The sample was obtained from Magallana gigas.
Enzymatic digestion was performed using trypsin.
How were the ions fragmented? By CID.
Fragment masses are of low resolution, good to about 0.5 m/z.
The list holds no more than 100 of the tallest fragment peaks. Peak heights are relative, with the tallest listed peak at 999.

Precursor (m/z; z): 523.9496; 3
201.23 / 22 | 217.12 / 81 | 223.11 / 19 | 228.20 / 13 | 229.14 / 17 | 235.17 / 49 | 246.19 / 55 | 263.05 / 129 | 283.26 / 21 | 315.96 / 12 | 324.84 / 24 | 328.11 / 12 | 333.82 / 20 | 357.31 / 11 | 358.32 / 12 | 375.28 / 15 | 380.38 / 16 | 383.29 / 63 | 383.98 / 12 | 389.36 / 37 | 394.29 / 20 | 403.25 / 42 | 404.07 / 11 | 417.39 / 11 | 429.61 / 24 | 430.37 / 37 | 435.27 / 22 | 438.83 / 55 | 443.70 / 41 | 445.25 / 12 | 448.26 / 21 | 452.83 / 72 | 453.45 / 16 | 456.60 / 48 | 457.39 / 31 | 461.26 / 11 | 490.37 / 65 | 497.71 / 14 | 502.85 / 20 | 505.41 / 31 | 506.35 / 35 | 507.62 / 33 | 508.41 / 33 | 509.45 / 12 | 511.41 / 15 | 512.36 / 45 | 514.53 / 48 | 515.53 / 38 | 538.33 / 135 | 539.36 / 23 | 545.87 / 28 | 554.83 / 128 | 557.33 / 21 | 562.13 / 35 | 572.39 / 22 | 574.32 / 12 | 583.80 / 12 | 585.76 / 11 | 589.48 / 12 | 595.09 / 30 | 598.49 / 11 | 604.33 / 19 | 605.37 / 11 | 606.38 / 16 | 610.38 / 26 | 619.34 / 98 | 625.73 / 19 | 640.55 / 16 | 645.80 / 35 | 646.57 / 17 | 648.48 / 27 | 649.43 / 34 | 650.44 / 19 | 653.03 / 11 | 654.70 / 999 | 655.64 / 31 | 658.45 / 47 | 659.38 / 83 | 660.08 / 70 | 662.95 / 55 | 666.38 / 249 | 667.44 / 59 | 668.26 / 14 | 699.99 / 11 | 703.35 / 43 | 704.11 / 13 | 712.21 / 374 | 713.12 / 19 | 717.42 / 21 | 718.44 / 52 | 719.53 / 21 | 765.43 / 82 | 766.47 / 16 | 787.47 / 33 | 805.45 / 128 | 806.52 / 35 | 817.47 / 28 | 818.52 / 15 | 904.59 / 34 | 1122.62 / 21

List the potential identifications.
FDGKPLFVQYEVK
P(correct): 99%
Close rivals: nothing close

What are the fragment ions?
654.70 is y11++, 712.21 is y12++ or b12++, 666.38 is y5+, 538.33 is y4+, 263.05 is b2+, 805.45 is b7+, 765.43 is y6+, 452.83 is b8++, 383.29 is y6++, 667.44 is y5+ 13C, 246.19 is y2+, 662.95 is b11++, 235.17 is a2+, 658.45 is b6+, 403.25 is b7++, 806.52 is b7+ 13C, 904.59 is b8+, 787.47 is b7-H2O+, 539.36 is y4+ 13C, 1122.62 is y9+, 448.26 is b4+, 766.47 is y6+ 13C

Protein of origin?
Calnexin (A0A8W8L8I4), residues 184 to 196 (other genes whose proteins hold it: 8).